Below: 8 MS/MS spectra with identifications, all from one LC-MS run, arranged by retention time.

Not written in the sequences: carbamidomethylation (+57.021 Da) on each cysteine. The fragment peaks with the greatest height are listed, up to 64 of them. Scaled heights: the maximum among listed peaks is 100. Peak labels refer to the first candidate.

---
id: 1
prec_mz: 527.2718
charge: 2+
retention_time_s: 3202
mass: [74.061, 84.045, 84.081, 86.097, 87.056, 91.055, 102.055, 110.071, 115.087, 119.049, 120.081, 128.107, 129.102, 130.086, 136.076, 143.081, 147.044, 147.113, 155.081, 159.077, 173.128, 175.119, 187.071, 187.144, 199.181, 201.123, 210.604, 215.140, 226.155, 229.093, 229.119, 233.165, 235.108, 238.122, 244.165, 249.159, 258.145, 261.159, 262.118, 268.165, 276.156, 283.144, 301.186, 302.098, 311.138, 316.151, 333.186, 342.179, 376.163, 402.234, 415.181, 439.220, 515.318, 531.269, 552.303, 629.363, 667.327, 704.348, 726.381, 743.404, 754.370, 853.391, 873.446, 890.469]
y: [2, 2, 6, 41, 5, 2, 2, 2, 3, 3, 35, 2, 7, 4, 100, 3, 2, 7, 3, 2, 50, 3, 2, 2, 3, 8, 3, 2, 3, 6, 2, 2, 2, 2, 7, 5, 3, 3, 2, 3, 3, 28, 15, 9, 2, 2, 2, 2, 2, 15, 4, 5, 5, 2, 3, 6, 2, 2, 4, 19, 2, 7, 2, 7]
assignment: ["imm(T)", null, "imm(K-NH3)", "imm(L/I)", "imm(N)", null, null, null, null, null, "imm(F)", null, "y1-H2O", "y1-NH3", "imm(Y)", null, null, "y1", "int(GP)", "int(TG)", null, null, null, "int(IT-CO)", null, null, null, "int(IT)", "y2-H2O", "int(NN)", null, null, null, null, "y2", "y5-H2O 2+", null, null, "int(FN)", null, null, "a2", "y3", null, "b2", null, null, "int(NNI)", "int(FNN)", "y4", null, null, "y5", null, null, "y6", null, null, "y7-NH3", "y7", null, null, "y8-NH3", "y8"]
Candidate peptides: {"YFNNITGPK": "99%"}

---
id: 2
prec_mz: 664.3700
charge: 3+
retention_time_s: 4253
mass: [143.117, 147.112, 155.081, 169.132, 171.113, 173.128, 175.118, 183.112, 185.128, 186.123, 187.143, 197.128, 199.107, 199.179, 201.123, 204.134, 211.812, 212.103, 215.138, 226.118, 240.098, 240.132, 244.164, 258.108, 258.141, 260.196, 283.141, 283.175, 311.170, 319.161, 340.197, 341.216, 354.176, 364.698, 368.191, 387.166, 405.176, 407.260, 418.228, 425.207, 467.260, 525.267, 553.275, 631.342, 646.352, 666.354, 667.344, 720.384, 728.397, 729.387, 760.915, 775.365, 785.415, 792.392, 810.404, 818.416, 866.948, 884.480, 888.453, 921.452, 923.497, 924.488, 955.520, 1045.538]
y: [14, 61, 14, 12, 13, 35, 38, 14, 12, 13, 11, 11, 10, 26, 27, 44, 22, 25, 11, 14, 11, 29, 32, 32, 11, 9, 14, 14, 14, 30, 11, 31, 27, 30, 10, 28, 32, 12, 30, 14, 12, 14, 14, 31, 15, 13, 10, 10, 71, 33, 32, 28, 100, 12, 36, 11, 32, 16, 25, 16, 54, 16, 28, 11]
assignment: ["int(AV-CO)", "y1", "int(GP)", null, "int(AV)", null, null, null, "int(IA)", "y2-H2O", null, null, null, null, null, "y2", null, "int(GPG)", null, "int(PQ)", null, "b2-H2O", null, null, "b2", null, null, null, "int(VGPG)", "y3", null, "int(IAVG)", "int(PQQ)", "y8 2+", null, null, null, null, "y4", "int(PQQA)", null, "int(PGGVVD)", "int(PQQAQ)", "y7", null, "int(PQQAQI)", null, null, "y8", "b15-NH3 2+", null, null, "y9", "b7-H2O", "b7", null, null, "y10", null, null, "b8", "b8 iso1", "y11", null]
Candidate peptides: {"EKPQQAQIIAVGPGGVVDGK": "99%"}

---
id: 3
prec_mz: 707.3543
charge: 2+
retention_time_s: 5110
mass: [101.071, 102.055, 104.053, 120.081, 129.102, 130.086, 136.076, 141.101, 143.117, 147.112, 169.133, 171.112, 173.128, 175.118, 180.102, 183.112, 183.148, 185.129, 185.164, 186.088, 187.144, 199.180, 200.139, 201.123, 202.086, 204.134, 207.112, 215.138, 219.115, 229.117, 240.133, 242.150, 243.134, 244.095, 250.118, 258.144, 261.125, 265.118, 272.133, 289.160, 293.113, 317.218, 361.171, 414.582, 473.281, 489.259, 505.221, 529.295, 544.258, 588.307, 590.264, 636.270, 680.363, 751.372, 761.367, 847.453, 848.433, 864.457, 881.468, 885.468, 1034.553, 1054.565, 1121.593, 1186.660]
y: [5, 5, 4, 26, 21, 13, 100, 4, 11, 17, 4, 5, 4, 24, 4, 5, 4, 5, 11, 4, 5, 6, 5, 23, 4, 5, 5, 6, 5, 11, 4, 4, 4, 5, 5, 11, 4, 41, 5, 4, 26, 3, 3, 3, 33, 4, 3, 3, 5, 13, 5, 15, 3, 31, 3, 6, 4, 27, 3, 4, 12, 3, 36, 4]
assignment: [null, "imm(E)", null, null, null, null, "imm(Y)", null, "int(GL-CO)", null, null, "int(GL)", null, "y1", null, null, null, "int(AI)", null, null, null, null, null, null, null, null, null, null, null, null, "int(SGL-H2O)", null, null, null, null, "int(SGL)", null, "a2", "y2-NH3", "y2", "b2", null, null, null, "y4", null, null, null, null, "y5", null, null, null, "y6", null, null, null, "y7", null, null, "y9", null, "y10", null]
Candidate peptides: {"YESGLLYDAINR": "99%"}

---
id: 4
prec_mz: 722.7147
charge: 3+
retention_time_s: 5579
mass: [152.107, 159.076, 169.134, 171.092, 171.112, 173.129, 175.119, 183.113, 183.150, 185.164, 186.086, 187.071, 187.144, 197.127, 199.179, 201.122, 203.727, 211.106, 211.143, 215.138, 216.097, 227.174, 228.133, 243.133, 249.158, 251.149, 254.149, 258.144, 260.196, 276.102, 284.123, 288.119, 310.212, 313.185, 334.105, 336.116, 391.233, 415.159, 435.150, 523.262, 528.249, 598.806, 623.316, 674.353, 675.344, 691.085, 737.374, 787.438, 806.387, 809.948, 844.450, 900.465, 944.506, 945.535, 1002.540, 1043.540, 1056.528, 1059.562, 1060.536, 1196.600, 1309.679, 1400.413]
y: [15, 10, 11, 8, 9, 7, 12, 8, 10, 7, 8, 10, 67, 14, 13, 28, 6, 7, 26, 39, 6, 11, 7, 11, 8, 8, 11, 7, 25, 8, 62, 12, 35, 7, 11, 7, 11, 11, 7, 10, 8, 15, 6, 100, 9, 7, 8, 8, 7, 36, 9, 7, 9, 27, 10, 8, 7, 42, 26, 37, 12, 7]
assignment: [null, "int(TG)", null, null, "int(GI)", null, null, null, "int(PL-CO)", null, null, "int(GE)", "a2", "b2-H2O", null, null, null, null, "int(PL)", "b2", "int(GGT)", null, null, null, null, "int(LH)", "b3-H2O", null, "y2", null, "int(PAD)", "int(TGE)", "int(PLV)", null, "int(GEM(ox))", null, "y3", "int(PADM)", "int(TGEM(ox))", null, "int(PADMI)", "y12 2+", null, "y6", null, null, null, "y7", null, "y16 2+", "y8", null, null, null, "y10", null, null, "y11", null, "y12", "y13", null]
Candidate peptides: {"LTGEM(ox)PLVLHGGTGIPADMIK": "99%"}

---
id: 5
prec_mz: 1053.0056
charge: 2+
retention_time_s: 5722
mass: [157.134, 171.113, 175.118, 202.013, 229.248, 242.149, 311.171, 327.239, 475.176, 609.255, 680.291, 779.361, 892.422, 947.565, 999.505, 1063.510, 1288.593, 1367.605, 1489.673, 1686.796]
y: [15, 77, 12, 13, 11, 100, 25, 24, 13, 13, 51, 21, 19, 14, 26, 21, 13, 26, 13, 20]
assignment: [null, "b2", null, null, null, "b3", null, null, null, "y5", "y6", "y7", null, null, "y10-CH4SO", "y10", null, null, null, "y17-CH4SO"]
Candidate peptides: {"VAAISAGDEEVGNLVADAM(ox)EK": "90%"}

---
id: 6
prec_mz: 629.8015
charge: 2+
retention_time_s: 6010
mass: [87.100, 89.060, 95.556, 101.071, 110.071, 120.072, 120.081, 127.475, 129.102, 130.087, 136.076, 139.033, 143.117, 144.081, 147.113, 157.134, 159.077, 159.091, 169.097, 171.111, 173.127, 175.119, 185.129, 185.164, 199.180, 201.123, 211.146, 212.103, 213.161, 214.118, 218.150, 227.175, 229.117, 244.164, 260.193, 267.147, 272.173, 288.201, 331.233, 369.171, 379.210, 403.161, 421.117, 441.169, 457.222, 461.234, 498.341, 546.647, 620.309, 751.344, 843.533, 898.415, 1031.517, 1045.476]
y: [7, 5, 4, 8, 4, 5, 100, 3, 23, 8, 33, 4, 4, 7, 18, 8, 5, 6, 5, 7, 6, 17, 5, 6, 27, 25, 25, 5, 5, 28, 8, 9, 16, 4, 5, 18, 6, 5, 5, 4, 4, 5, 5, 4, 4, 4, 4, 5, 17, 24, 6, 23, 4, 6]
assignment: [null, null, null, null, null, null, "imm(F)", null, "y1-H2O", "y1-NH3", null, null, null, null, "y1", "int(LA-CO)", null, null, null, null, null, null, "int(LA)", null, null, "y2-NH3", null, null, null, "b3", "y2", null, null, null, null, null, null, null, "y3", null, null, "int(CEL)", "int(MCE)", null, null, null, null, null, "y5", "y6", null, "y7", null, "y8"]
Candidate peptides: {"GGVFFMCELAK": "99%"}

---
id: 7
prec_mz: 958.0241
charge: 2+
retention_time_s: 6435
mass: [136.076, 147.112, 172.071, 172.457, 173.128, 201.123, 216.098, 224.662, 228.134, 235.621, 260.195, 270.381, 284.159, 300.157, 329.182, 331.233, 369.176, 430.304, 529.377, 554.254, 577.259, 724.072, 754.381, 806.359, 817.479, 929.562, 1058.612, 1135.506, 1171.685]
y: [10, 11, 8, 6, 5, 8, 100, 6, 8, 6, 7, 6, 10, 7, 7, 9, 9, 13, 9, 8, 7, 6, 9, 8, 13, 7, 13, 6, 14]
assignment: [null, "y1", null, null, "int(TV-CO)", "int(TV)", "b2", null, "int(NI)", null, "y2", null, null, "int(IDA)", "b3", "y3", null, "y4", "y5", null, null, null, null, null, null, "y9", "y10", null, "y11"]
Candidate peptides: {"TNIDATQLELADTVVAIK": "99%"}

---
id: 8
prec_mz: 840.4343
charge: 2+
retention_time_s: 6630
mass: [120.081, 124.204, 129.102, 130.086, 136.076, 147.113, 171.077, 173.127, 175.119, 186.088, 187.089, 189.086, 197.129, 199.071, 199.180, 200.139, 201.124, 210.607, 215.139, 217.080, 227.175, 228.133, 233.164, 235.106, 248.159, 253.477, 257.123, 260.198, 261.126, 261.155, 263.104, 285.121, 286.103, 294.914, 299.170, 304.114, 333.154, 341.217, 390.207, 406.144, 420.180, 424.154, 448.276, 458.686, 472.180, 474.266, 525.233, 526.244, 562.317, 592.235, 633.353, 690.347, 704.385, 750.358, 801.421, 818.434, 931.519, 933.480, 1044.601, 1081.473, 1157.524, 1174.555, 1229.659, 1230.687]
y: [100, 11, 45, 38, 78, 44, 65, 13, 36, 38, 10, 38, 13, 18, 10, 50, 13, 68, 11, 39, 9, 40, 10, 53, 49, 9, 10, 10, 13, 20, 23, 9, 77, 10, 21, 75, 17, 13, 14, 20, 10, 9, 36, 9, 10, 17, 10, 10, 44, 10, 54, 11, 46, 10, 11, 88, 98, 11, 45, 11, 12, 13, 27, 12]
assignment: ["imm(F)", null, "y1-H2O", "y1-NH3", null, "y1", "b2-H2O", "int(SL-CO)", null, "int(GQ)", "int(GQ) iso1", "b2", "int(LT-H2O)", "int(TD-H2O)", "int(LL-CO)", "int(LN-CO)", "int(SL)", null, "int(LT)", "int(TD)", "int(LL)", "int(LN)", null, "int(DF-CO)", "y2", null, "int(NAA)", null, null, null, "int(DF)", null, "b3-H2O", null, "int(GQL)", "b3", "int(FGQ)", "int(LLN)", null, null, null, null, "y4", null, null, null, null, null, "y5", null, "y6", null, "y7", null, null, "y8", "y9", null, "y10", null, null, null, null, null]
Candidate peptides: {"STDFGQLLNAANSLTK": "99%"}

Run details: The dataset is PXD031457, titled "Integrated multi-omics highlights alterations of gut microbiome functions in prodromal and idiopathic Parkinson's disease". The sample: organism: human gut metagenome; material: feces. Digestion was done with trypsin. Acquisition was done on Q Exactive HF.